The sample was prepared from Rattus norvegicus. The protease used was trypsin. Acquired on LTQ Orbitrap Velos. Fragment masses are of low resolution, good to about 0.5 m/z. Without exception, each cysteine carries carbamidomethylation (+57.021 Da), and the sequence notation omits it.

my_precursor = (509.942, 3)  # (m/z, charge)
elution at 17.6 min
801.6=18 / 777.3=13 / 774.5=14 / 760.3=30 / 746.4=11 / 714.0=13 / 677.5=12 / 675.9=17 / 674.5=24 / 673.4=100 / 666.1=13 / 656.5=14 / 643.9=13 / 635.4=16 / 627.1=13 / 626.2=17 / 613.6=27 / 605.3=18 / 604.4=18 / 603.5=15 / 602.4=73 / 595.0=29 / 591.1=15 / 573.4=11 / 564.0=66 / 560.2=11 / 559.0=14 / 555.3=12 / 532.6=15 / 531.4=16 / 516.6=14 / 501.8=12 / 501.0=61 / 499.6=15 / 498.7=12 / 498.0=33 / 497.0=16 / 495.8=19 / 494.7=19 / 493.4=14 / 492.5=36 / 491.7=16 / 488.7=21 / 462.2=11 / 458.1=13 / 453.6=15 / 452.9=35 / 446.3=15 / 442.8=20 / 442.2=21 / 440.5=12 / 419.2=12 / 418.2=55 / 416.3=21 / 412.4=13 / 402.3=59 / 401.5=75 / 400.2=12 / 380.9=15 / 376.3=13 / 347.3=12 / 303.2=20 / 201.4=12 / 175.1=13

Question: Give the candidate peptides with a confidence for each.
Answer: IKGIQEVDNEVQR (0.99)

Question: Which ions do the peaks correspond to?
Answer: y1+ = 175.1, y2+ = 303.2, y6++ = 380.9, b4+ = 412.4, b8++ = 442.2, y8++ = 494.7, b9++ = 499.6, y4+ = 531.4, y9++ = 559.0, b10++ = 564.0, b11++ = 613.6, y11++ = 643.9, b12++ = 677.5, y6+ = 760.3

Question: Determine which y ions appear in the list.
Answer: y1, y2, y4, y6, y8, y9 and y11.

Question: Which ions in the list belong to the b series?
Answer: b4, b8, b9, b10, b11 and b12.

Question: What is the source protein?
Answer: ATP-binding cassette, subfamily A (ABC1), member 8a (Abca8a, D3ZCF8), residues 591 to 603.

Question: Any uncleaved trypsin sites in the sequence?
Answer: Uncut after K2; total 1.